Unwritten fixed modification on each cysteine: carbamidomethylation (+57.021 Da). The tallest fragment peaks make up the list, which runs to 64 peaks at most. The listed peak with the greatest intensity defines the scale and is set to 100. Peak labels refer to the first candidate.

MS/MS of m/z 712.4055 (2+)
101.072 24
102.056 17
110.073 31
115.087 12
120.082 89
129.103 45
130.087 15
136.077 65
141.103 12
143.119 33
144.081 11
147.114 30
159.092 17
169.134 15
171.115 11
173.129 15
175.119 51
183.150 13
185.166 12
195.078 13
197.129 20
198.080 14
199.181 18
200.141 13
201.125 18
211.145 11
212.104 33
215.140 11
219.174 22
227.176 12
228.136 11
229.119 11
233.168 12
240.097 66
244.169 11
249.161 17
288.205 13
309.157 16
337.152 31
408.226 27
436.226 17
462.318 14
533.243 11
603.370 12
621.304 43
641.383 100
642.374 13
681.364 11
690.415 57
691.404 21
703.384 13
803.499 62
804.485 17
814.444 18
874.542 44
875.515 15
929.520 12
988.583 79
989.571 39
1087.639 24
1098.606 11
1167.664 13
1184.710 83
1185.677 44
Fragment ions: 175.12 y1 +R, 288.21 y2 +L, 690.42 y6, 803.50 y7 +I, 874.54 y8 +A, 988.58 y9 +N, 1087.64 y10 +V, 1184.71 y11 +P, 641.38 y12²⁺ +P, 240.10 b2 +[Formyl]-NP, 337.15 b3 +P, 436.23 b4 +V, 621.30 b6 +NA, 1167.66 y11-NH3, 533.24 b5-NH3, 212.10 a2, 309.16 a3, 408.23 a4, 703.38 prec-H2O²⁺, 169.13 int PV-CO, 173.13 int IS-CO, 197.13 int PV, 199.18 int LL-CO, 201.13 int IS, 215.14 int TL, 227.18 int LL
Plausible peptides: {"[Formyl]-NPPVNAISTTLLR": "high, 85%", "something unlisted": "very low, 15%"}
Error: +9.4 ppm
Share of listed intensity explained: 53%
Bonds covered: 9 of 12
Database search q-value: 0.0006
Precursor neutral mass: 1422.796 Da
Residues whose order the peaks leave open: S8-L11

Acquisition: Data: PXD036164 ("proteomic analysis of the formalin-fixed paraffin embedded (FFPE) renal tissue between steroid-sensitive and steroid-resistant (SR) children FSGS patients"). The sample was prepared from Homo sapiens. The sample: material: kidney biopsy, formalin-fixed paraffin-embedded; clinical group: focal segmental glomerulosclerosis (children). Protein digestion was performed with trypsin. Measured on Q Exactive HF (HCD).